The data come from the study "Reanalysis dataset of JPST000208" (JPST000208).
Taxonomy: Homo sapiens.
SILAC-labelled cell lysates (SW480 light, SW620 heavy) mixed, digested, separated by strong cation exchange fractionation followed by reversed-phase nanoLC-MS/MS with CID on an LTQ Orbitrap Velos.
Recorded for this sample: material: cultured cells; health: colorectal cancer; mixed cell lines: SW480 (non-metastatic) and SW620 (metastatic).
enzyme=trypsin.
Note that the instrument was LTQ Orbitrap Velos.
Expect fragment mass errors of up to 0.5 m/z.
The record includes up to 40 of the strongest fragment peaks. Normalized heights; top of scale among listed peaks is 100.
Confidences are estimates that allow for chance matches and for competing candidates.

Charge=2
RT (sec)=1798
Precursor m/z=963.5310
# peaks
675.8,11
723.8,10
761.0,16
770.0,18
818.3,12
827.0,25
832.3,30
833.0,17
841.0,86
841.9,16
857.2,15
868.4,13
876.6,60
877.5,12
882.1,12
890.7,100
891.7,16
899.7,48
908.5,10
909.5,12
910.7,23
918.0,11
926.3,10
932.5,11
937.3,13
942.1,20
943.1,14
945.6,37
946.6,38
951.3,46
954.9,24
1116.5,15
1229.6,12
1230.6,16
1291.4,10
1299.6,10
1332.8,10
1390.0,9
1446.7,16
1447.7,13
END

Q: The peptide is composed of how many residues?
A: Length: 17 residues.

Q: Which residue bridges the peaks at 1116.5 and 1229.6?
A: The spacing comes out at 113.1. That corresponds to leucine or isoleucine (L/I), residue mass 113.1.

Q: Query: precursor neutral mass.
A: 1925.047 Da; that is (m/z − 1.00728) times 2.

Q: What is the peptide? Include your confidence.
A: {"NVHQRPTVALLC[Carbamidomethyl]GPHVK": "near certain, 99%"}

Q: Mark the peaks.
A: y15^2 at 857.2 | b8 at 932.5 | b10 at 1116.5 | b11 at 1229.6 | b13 at 1446.7 | b15^2 at 841.0 | b16^2 at 890.7

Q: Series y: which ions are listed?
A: y15.